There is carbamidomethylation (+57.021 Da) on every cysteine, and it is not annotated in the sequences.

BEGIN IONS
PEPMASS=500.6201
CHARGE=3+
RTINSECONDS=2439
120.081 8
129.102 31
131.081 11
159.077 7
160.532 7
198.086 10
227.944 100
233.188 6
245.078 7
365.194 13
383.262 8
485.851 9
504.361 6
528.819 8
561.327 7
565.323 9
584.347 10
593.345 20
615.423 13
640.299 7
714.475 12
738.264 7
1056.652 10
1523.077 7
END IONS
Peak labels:
* 129.102 = y1-H2O
* 593.345 = y11^2
* 615.423 = y5
* 714.475 = y6
* 131.081 = y2^2
* 584.347 = y11-H2O^2
* 1056.652 = y10
* 198.086 = b3-H2O
* 528.819 = y10^2
* 159.077 = b2
Assignment: ASGVEGADVVKLLNK
Est. probability: 90%
Alternatives: -
Mass error: +2.0 ppm
Neutral mass: 1498.838 Da

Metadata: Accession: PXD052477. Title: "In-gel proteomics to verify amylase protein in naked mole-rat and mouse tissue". The study's record names Mus musculus and Heterocephalus glaber. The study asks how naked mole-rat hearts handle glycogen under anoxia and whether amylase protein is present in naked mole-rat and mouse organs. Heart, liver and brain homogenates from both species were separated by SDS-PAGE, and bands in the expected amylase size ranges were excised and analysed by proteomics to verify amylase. The sample: extract: in-gel tryptic digest. Protease: trypsin. Acquisition: HCD on Orbitrap Exploris 480.